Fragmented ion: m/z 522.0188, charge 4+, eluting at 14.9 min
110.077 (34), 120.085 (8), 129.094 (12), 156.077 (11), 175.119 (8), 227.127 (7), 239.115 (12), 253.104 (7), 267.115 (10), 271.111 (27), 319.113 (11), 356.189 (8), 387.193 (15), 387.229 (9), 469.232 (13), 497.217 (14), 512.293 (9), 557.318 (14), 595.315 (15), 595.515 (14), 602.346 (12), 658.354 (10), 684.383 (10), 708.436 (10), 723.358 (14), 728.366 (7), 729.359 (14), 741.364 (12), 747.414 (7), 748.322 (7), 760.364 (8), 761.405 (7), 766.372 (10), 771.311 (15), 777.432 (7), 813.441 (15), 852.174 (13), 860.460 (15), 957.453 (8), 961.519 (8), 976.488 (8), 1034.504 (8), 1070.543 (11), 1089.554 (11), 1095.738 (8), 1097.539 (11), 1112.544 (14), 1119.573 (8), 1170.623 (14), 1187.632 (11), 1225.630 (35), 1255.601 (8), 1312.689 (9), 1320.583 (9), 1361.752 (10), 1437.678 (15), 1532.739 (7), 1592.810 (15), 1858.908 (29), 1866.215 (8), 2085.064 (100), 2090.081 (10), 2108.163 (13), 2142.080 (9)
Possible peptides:
1. LIHEHMVITDRIENIDH	99%
Precursor mass error: -0.6 ppm | Cleavages seen: 9 of 16 | Neutral mass: 2084.046 Da | Residues the ladder does not order: H3-E4, T9-D10, R11-I15
Peak identities: 156.08 (y1), 253.10 (y2-H2O), 271.11 (y2), 497.22 (EHMV internal), 595.32 (b10 2+), 723.36 (y6-NH3), 728.37 (y12 2+), 761.41 (b6), 860.46 (b7), 1112.54 (y9), 1225.63 (y10), 1592.81 (y13), 1858.91 (y15), 2085.06 (precursor)

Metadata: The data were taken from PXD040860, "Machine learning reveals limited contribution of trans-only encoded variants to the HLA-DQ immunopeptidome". organism=Homo sapiens. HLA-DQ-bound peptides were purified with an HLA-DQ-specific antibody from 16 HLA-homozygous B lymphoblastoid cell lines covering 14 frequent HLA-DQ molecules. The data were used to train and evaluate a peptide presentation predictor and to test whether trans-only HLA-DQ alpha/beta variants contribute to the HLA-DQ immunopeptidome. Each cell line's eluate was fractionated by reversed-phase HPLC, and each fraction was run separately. The sample: run type: fraction series; strain: IHW09093; material: HLA-homozygous B lymphoblastoid cells; medium: RPMI with 15% fetal bovine serum and sodium pyruvate; extract: HLA-DQ-bound peptides (SPVL3 antibody affinity eluate); fraction: RP-HPLC fraction 21. No enzymatic digestion preceded the measurement of these peptides. Which instrument? TripleTOF 5600.